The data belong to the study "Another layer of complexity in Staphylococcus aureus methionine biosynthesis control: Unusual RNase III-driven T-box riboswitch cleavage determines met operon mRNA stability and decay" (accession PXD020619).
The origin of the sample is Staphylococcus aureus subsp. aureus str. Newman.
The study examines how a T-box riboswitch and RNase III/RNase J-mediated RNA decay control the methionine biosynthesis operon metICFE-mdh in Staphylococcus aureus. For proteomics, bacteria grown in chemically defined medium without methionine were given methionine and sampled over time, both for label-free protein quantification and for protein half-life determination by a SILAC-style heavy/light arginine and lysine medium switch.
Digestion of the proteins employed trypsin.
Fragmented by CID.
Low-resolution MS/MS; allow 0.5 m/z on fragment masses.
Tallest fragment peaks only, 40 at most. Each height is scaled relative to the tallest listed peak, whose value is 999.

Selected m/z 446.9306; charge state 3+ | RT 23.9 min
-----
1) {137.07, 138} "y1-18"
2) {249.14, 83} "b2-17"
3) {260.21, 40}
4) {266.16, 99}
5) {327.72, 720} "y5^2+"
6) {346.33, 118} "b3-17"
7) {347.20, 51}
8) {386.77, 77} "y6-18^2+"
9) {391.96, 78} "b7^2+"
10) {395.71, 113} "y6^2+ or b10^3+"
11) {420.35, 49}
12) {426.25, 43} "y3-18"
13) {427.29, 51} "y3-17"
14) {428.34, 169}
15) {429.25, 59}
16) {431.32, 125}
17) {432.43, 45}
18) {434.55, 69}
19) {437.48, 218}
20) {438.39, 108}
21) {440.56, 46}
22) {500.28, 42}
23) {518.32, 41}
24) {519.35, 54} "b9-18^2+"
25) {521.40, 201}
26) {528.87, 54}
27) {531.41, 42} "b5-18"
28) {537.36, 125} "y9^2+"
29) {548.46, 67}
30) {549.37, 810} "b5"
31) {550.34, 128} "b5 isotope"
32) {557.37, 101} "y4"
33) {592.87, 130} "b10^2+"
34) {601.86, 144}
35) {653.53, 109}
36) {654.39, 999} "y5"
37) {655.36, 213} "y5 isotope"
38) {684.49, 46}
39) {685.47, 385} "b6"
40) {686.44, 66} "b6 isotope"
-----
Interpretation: VR[Label:13C(6)15N(4)]PSVK[Label:13C(6)15N(2)]PIC[Carbamidomethyl]EK[Label:13C(6)15N(2)] - 99%
Formula: C39[13C]18H101N9[15N]8O16S
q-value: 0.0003
Protein match: Large ribosomal subunit protein bL36 (rpmJ, A6QJ69)
Measured neutral mass: 1337.770 Da
Order not shown by the fragments: V1-R2, P3-V5, I8-E10